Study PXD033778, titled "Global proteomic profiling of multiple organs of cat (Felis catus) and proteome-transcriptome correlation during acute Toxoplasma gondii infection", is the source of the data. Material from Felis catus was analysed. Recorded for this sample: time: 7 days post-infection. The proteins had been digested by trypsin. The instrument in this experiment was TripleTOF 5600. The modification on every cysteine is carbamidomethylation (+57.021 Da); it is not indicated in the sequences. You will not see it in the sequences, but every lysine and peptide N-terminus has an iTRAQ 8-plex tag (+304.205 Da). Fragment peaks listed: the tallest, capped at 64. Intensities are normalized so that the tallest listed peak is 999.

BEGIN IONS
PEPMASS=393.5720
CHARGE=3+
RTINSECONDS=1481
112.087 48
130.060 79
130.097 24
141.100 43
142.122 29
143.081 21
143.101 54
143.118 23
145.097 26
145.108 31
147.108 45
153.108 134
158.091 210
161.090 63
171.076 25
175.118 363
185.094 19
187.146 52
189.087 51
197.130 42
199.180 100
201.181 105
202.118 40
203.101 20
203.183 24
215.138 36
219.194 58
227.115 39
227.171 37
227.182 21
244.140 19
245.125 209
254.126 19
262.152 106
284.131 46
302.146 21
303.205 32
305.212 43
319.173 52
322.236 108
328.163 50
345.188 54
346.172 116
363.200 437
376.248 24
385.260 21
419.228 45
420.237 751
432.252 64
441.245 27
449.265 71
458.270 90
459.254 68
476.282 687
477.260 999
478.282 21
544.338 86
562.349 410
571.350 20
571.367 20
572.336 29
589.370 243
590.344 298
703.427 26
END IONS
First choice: DGLILTSR
Probability correct: 99%
Could also be: n/a
Modified residues: only the fixed ones | Error: -2.7 ppm | Cleavages seen: 7 of 7 | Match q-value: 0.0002 | Protein match: DJ-1/PfpI domain-containing protein (PARK7, A0ABI7ZWL6) | Stretches of unproven order: none
Explained peaks: Imm-R-NH3 112.087 | y(1)-NH3 158.091 | int(TS-CO) 161.090 | int(TS-H2O) 171.076 | y(1) 175.118 | int(LT-CO) 187.146 | int(TS) 189.087 | int(LT-H2O) 197.130 | int(LT) 215.138 | y(2)-H2O 244.140 | y(2)-NH3 245.125 | y(2) 262.152 | tag ion 305.212 | y(3)-H2O 345.188 | y(3)-NH3 346.172 | y(3) 363.200 | b(1) 420.237 | a(2) 449.265 | y(4)-H2O 458.270 | b(2)-H2O 459.254 | y(4) 476.282 | b(2) 477.260 | a(3) 562.349 | y(5)-H2O 571.350 | b(3)-H2O 572.336 | y(5) 589.370 | b(3) 590.344 | b(4) 703.427